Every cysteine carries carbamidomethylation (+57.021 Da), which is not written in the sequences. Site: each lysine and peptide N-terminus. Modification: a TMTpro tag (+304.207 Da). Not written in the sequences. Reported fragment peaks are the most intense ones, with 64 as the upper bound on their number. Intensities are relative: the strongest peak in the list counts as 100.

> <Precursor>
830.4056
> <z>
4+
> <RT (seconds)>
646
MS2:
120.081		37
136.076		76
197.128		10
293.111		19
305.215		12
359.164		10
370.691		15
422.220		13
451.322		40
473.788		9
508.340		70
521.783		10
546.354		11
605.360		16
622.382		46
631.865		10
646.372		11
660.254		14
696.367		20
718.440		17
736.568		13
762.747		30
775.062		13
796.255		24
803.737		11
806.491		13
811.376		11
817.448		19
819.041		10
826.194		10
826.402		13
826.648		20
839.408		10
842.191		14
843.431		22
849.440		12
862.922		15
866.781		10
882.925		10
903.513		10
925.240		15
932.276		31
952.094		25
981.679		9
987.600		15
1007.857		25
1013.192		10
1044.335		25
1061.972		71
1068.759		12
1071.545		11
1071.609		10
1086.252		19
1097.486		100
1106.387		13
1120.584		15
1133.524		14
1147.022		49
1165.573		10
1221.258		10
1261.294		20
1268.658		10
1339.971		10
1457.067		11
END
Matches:
1. NGYGFVEFEDSRDADDAVYELNGK (90%)
Modified residues: only the fixed ones
Formula: C134[13C]14H218N32[15N]4O50
Calculated mass: 3317.5974 Da
Precursor mass error: -1.2 ppm
Matched intensity: 29%
Bonds covered: 6 of 23
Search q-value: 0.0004
Protein match: Serine/arginine-rich splicing factor 6 (SRSF6, Q13247)
Location: 35-58
Taxon: Homo sapiens
Order taken from the database: N1-G4, V6-E7, F8-L21
Fragment assignments:
* 136.08 = imm. Y
* 508.34 = y2
* 622.38 = y3
* 451.32 = y1
* 120.08 = imm. F
* 843.43 = b5
* 696.37 = b4
* 718.44 = y4-17
* 605.36 = y3-17
* 826.40 = b5-17
* 305.22 = whole tag
* 1071.55 = b7

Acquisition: The material is from Homo sapiens. Conditions of this sample: run type: fraction series; material: spinal cord tissue; extract: high-pH reversed-phase peptide fraction; fraction: 54. The peptides come from proteins digested with trypsin. The measurements used Orbitrap Astral as the mass spectrometer and HCD for fragmentation.